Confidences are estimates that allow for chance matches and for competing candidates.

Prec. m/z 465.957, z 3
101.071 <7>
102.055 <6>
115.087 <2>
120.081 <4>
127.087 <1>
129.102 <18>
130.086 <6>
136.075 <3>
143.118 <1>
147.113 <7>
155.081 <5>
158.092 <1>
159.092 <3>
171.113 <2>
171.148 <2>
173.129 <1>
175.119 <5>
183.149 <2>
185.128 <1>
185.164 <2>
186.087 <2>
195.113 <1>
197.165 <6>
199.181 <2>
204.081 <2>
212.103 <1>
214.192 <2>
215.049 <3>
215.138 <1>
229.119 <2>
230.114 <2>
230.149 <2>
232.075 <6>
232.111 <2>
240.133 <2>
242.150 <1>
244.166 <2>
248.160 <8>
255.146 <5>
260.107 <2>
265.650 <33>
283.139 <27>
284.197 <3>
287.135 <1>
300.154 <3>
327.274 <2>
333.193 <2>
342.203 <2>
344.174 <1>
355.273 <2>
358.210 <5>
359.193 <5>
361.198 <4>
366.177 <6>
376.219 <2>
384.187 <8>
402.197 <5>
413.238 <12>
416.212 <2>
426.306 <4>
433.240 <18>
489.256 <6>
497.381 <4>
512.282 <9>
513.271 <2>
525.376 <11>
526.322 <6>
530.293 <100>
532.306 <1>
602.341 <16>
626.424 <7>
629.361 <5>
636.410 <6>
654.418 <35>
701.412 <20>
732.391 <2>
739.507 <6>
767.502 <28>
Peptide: KIIAVELVPGQTK (confidence 99%)
PTMs: none
Bond coverage: 10 of 12
Neutral mass: 1394.849 Da
Ions assigned: imm Q at 101.071 | imm E at 102.055 | int PG-CO at 127.087 | y1-H2O at 129.102 | y1-NH3 at 130.086 | int AV-CO at 143.118 | y1 at 147.113 | int PG at 155.081 | int GQ-CO at 158.092 | int AV at 171.113 | int IA at 185.128 | int GQ at 186.087 | int QT-H2O at 212.103 | a2 at 214.192 | int VE at 229.119 | int QT at 230.114 | y2-H2O at 230.149 | y2 at 248.160 | y5++ at 265.650 | int PGQ at 283.139 | int IAV at 284.197 | int GQT at 287.135 | int AVE at 300.154 | a3 at 327.274 | int VEL at 342.203 | b3 at 355.273 | y3-H2O at 358.210 | y3-NH3 at 359.193 | y3 at 376.219 | int PGQT at 384.187 | int IAVE at 413.238 | y4-NH3 at 416.212 | b4 at 426.306 | y4 at 433.240 | a5 at 497.381 | y5-H2O at 512.282 | y5-NH3 at 513.271 | b5 at 525.376 | y5 at 530.293 | a6 at 626.424 | y6 at 629.361 | b6-H2O at 636.410 | b6 at 654.418 | a7 at 739.507 | b7 at 767.502

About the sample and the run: Species: Dreissena polymorpha. Digestion protease: trypsin. Acquisition instrument: Q Exactive.